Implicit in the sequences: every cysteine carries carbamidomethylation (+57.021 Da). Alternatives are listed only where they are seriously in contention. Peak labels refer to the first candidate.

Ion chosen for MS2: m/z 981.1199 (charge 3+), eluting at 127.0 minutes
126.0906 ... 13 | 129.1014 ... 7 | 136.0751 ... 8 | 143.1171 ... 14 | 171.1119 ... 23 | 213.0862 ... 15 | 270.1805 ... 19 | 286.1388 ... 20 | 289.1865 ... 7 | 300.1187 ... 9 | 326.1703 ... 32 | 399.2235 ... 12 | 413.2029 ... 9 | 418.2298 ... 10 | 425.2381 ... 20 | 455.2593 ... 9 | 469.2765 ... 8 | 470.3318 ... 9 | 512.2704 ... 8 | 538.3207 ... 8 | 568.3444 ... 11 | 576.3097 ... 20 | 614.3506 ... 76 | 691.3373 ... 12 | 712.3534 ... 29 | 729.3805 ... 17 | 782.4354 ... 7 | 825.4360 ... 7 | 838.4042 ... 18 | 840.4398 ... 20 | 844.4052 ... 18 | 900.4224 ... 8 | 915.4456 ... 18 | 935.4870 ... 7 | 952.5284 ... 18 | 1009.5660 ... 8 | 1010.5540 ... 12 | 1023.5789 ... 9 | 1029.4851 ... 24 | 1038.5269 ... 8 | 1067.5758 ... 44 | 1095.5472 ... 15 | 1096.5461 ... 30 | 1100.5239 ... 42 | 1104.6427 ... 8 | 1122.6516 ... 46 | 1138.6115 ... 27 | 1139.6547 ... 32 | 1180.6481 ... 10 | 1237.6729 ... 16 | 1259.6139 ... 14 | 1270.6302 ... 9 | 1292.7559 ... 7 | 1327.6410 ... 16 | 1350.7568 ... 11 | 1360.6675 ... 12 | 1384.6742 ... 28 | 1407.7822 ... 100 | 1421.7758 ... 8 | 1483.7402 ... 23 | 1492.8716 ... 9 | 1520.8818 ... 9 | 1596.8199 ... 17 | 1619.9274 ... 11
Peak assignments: 576.3097 [y5], 691.3373 [y6], 838.4042 [y7], 1038.5269 [y9], 1095.5472 [y10], 136.0751 [immonium Y]
Leading candidate: GYTEDEIVSSDVVGMTYGSLFDATQTR
Conf.: 60%
Measured neutral mass: 2940.338 Da

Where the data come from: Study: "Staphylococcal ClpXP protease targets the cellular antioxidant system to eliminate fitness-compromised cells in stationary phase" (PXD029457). The sample comes from Staphylococcus aureus. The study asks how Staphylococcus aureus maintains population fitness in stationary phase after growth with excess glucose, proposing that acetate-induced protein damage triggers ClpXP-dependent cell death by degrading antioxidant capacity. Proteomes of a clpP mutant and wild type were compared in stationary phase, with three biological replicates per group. The protease used was trypsin. The instrument used was Orbitrap Fusion Lumos.